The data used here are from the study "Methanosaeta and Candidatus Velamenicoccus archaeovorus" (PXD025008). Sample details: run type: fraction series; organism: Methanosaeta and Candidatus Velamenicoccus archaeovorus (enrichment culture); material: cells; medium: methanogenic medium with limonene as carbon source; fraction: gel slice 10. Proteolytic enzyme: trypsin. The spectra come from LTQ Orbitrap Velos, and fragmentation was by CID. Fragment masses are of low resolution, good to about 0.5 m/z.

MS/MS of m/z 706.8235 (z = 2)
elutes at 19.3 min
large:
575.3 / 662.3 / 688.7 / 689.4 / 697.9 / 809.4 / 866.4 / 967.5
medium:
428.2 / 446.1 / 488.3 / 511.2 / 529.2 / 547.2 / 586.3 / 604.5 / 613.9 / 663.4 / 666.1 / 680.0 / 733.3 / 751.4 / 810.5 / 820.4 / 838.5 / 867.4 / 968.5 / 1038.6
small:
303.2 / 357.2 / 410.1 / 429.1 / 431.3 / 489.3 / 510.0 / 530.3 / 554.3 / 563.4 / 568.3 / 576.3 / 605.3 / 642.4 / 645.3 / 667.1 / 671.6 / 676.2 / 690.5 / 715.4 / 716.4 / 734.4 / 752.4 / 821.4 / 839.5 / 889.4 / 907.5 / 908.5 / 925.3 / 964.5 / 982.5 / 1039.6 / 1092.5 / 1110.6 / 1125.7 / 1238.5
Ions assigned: y2 +QR = 303.2, y3 +Q = 431.3, y4 +G = 488.3, y5 +S = 575.3, y6 +S = 662.3, y7 +F = 809.4, y8 +G = 866.4, y9 +T = 967.5, y10 +A = 1038.6, y11 +S = 1125.7, y11++ = 563.4, y12++ +T = 613.9, b5 = 446.1, b6 +T = 547.2, b8 +GF = 751.4, b9 +S = 838.5, b10 +S = 925.3, b11 +G = 982.5, b12 +Q = 1110.6, b13 +Q = 1238.5, y6-NH3 = 645.3, y11-H2O++ = 554.3, b4-H2O = 357.2, b5-H2O = 428.2, b6-H2O = 529.2, b7-H2O = 586.3, b8-H2O = 733.3, b9-H2O = 820.4, b10-H2O = 907.5, b11-H2O = 964.5, b12-H2O = 1092.5, p-H2O++ = 697.9, y4 M+1 = 489.3, b6-H2O M+1 = 530.3, y6 M+1 = 663.4, b8-H2O M+1 = 734.4, b8 M+1 = 752.4, y7 M+1 = 810.5, b9 M+1 = 839.5, y8 M+1 = 867.4, b10-H2O M+1 = 908.5, y9 M+1 = 968.5, y10 M+1 = 1039.6
Best hit: ADTSATGFSSGQQR
Estimated confidence: very strong
Intensity explained: 78%
Precursor neutral mass: 1411.632 Da
Order taken from the database: A1-D2